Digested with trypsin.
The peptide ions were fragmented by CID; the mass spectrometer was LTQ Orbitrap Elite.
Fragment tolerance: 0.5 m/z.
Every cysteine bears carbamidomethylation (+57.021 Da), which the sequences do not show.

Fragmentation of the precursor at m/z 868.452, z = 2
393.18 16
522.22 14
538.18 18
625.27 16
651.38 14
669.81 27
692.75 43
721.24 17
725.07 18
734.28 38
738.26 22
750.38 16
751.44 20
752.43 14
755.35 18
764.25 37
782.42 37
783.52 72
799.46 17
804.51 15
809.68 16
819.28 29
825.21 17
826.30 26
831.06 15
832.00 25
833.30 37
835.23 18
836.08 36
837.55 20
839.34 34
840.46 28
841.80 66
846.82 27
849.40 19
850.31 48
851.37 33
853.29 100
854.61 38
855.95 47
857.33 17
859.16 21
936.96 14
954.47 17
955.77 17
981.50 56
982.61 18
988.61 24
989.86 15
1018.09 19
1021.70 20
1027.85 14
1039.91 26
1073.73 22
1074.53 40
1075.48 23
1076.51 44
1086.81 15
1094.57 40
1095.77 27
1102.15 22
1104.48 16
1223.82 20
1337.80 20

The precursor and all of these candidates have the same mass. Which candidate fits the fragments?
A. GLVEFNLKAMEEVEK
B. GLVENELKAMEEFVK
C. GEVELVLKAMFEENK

Chosen: B (GLVENELKAMEEFVK).

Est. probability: 99%
What each peak is: 853.29: y7; 783.52: y13^2; 981.50: y8; 1094.57: y9; 734.28: y12^2; 782.42: y6; 1095.77: y9 isotope; 738.26: b7-NH3; 1337.80: y11; 1223.82: y10; 755.35: b7; 982.61: y8 isotope; 954.47: b9; 393.18: y3; 625.27: b6-NH3; 651.38: y5; 522.22: y4